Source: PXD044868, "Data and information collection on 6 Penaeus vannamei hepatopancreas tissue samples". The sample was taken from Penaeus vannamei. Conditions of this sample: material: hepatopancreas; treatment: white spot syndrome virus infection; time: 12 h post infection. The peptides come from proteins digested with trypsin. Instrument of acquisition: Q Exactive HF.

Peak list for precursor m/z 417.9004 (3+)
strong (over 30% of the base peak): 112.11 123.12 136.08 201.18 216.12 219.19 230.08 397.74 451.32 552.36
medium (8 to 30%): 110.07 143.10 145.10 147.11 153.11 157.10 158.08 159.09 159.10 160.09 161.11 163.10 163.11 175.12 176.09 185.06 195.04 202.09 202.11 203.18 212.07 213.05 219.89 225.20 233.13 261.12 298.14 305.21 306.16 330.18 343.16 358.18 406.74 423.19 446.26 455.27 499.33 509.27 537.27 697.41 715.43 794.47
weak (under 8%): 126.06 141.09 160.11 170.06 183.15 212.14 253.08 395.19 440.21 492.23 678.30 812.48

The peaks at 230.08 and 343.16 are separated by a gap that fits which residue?
The two peaks differ by 113.08; this matches leucine or isoleucine (L/I), residue mass 113.08.

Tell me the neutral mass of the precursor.
Take the m/z, subtract 1.00728, multiply what remains by 3, and you get 1250.679 Da.

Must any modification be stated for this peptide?
Yes, it is modified: an iTRAQ 8-plex tag on K8.

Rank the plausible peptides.
DNLPPYTK[+304.2054] (99%)

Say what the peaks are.
451.32 (y1), 552.36 (y2), 715.43 (y3), 812.48 (y4), 406.74 (y4^2), 455.27 (y5^2), 230.08 (b2), 343.16 (b3), 440.21 (b4), 537.27 (b5), 697.41 (y3-H2O), 794.47 (y4-H2O), 397.74 (y4-H2O^2), 446.26 (y5-H2O^2), 212.07 (b2-H2O), 213.05 (b2-NH3), 423.19 (b4-NH3), 509.27 (a5), 233.13 (internal-PY-CO), 261.12 (internal-PY), 358.18 (internal-PPY), 136.08 (immonium Y), 305.21 (tag ion)

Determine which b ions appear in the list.
b2, b3, b4 and b5.

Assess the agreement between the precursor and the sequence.
The error is -1.6 ppm relative to the theoretical m/z of 417.9011.